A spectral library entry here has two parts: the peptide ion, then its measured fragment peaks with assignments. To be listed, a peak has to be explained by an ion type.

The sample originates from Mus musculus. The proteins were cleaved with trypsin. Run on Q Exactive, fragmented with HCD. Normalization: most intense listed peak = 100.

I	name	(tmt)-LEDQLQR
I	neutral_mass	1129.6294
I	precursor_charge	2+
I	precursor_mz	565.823
    101.072	15 "imm(Q)"
    102.056	7 "imm(E)"
    112.087	13 "imm(R-NH3)"
    157.109	3 "y1-H2O+"
    158.093	17 "y1-NH3+"
    175.119	86 "y1+"
    230.171	100 "cleaved tag"
    242.150	6 "int. QL"
    244.093	7 "int. DQ"
    286.151	14 "y2-NH3+"
    315.259	13 "a1+"
    343.254	26 "b1+"
    399.235	5 "y3-NH3+"
    416.263	3 "y3+"
    472.298	22 "b2+"
    526.313	10 "y4-H2O+"
    527.296	8 "y4-NH3+"
    544.321	65 "y4+"
    587.325	79 "b3+"
    659.349	7 "y5+"
    687.387	8 "a4+"
    715.383	39 "b4+"
    800.469	7 "a5+"
    828.467	14 "b5+"
Reliability: confident

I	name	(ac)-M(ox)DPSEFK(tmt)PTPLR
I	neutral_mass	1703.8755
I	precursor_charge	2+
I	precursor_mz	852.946
    120.081	10 "imm(F)"
    157.097	3 "int. PS-CO"
    157.108	3 "y1-H2O+"
    158.093	4 "y1-NH3+"
    167.082	5 "int. PS-H2O"
    175.119	29 "y1+"
    183.149	6 "int. PL-CO"
    185.093	3 "int. PS"
    190.053	7 "b1+"
    211.144	7 "int. PL"
    213.087	6 "int. DP"
    230.170	51 "cleaved tag"
    288.204	4 "y2+"
    368.229	12 "y3-NH3+"
    385.257	9 "y3+"
    544.345	16 "y7++"
    583.356	19 "y5+"
    599.858	4 "y8-H2O++"
    608.867	4 "y8++"
    634.375	2 "int. EFK(tmt)"
    652.384	6 "y9++"
    691.905	6 "y10-H2O++"
    692.405	7 "y10-H2O++ iso1"
    700.909	100 "y10++"
    818.461	13 "int. PSEFK(tmt)"
    820.946	16 "p-CH4SO++"
    940.612	4 "y6+"
    1058.539	3 "b7-CH4SO+"
Reliability: confident

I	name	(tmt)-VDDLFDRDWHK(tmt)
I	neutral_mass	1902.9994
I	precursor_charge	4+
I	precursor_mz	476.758
    110.072	48 "imm(H)"
    112.087	5 "imm(R-NH3)"
    120.081	56 "imm(F)"
    159.092	18 "imm(W)"
    230.170	86 "cleaved tag"
    257.171	47 "y2++"
    272.135	14 "int. DR"
    296.150	3 "int. WH-CO"
    301.243	8 "a1+"
    324.146	11 "int. WH"
    329.238	13 "b1+"
    341.697	30 "y3-NH3++"
    350.210	7 "y3++"
    359.247	4 "y1-NH3+"
    376.275	100 "y1+"
    444.265	39 "b2+"
    485.775	8 "y5++"
    513.335	21 "y2+"
    532.287	4 "int. LFDR"
    534.232	6 "int. FDRD"
    543.288	6 "y6++"
    545.789	6 "b7++"
    559.292	98 "b3+"
    603.303	31 "b8++"
    607.811	3 "y7-H2O++"
    616.822	17 "y7++"
    672.375	12 "b4+"
    699.414	5 "y3+"
    819.446	3 "b5+"
    934.470	7 "b6+"
Reliability: confident

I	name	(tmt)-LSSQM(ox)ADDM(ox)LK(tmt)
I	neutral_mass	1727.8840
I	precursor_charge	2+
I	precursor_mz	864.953
    230.171	100 "cleaved tag"
    315.260	14 "a1+"
    343.255	27 "b1+"
    376.276	35 "y1+"
    402.291	2 "a2+"
    430.287	10 "b2+"
    489.324	7 "a3+"
    489.360	10 "y2+"
    499.309	2 "b3-H2O+"
    517.318	9 "b3+"
    572.398	39 "y3-CH4SO+"
    617.384	10 "a4+"
    636.394	5 "y3+"
    645.378	15 "b4+"
    687.425	21 "y4-CH4SO+"
    728.415	7 "b5-CH4SO+"
    751.421	2 "y4+"
    832.949	20 "p-CH4SO++"
    873.487	2 "y6-CH4SO+"
    914.477	17 "b7-CH4SO+"
    1029.508	18 "b8-CH4SO+"
Reliability: confident

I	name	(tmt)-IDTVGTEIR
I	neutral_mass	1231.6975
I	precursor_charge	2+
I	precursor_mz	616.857
    102.055	6 "imm(E)"
    112.087	6 "imm(R-NH3)"
    158.093	16 "y1-NH3+"
    175.119	56 "y1+"
    230.171	100 "cleaved tag"
    271.176	11 "y2-NH3+"
    288.203	73 "y2+"
    315.260	14 "a1+"
    343.255	15 "b1+"
    458.282	41 "b2+"
    559.330	20 "b3+"
    575.314	4 "y5+"
    630.404	3 "a4+"
    658.400	9 "b4+"
    674.382	4 "y6+"
    715.421	13 "b5+"
    775.432	27 "y7+"
    788.469	3 "a6+"
    798.455	7 "b6-H2O+"
    816.469	9 "b6+"
    890.460	9 "y8+"
    917.515	4 "a7+"
    927.501	7 "b7-H2O+"
    945.511	18 "b7+"
    1058.587	4 "b8+"
Reliability: confident